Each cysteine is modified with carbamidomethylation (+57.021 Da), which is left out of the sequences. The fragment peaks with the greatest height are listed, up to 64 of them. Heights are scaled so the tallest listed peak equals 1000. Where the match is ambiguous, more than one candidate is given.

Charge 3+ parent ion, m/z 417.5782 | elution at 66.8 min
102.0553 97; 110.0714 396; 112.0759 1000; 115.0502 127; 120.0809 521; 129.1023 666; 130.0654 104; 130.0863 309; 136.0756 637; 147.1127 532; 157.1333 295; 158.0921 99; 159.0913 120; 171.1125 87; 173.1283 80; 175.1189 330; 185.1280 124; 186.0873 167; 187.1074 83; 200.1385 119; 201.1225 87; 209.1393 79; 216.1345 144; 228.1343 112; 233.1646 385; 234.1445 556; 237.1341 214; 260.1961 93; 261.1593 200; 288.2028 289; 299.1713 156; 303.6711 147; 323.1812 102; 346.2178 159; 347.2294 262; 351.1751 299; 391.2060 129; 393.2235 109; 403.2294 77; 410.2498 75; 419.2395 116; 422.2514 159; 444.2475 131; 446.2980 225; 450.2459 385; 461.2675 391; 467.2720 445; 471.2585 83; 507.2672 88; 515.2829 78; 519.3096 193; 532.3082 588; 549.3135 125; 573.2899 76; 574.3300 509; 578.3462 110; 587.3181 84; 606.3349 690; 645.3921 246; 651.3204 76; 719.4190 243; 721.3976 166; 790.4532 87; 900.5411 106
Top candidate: GGVHVK[+27.9949]LANLSK
Confidence in the match: 0.90
Modified residues: formylation on K6
Calculated monoisotopic mass: 1249.7143 Da
Mass error: -1.2 ppm
Explained intensity: 47%
Protein: Creatine kinase M-type (Ckm, P07310)
Peak annotations:
606.3349  b6
129.1023  y1-H2O
532.3082  y5
234.1445  y2
147.1127  y1
110.0714  immonium H
461.2675  y4
450.2459  b5
130.0863  y1-NH3
351.1751  b4
347.2294  y3
645.3921  y6
719.4190  b7
519.3096  y9²⁺
422.2514  a5
299.1713  internal LAN
303.6711  b6²⁺
216.1345  y2-H2O
444.2475  y4-NH3
115.0502  b2
393.2235  internal HVK[+27.9949]
323.1812  a4
790.4532  b8
515.2829  y5-NH3

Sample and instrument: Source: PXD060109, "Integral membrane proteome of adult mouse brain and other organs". In terms of species, the sample is from Mus musculus. Cleaved with trypsin.